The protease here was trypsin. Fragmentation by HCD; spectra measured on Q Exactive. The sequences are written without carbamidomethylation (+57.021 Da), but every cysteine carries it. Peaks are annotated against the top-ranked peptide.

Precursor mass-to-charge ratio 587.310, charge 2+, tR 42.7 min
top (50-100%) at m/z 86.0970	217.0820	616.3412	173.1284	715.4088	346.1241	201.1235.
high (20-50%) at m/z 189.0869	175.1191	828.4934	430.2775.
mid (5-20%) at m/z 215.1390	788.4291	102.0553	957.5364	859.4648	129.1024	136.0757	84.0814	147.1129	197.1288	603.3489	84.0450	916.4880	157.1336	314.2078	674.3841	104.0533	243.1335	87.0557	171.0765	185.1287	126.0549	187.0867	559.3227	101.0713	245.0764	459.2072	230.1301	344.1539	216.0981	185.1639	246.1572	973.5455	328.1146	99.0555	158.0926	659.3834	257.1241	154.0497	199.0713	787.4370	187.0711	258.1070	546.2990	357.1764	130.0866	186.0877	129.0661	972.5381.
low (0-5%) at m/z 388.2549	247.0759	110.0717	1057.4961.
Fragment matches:
ion	m/z
y1 +R	175.1191
y2 +A	246.1572
y4 +AI	430.2775
y5 +E	559.3227
y6 +G	616.3412
y7 +V	715.4088
y8 +I	828.4934
y9 +E	957.5364
b2 +SE	217.0820
b3 +E	346.1241
b4 +I	459.2072
y1-NH3	158.0926
b2-H2O	199.0713
b3-H2O	328.1146
a2	189.0869
int(AI-CO)	157.1336
int(AI)	185.1287
int(GE)	187.0711
int(EI-CO)	215.1390
int(EI)	243.1335
int(GEA)	258.1070
int(VGEA)	357.1764
Imm-E-H2O	84.0450
Imm-L/I	86.0970
Imm-E	102.0553
ID: SEEIVGEAIAR - secure
Modifications: none
Elemental formula: C49H84N14O19
Backbone bonds with an ion: 8 of 10
Precursor neutral mass: 1172.605 Da